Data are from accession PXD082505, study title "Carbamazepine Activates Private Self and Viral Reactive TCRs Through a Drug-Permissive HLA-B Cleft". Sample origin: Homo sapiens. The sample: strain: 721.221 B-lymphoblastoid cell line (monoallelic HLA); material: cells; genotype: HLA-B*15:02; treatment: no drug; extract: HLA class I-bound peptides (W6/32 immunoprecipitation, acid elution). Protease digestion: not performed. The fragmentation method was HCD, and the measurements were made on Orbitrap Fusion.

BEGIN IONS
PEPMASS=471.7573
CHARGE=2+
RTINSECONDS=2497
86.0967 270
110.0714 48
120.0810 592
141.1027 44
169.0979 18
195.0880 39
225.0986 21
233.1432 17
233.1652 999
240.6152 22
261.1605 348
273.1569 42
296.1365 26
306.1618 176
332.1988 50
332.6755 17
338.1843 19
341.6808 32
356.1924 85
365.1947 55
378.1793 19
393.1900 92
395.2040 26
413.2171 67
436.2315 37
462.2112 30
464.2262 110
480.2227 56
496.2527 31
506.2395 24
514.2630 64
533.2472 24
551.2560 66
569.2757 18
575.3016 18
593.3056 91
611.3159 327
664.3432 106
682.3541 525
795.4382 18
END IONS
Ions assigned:
m/z 356.1924: y3
m/z 413.2171: y4
m/z 514.2630: y5
m/z 611.3159: y6
m/z 306.1618: y6++
m/z 682.3541: y7
m/z 341.6808: y7++
m/z 795.4382: y8
m/z 261.1605: b2
m/z 332.1988: b3
m/z 338.1843: y3-H2O
m/z 395.2040: y4-H2O
m/z 496.2527: y5-H2O
m/z 593.3056: y6-H2O
m/z 664.3432: y7-H2O
m/z 332.6755: y7-H2O++
m/z 233.1652: a2
m/z 141.1027: internal-AP-CO
m/z 169.0979: internal-AP
m/z 195.0880: internal-GH
m/z 225.0986: internal-HS
m/z 296.1365: internal-TGH
m/z 393.1900: internal-PTGH
m/z 480.2227: internal-PTGHS
m/z 86.0967: Imm-L/I
m/z 110.0714: Imm-H
m/z 120.0810: Imm-F
Best candidate: FIAPTGHSL
Reliability: 98%
Calculated monoisotopic mass: 941.4971 Da | Error: +3.2 ppm | Explained intensity: 90% | Bonds covered: 6 of 8 | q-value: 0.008 | Measured neutral mass: 941.500 Da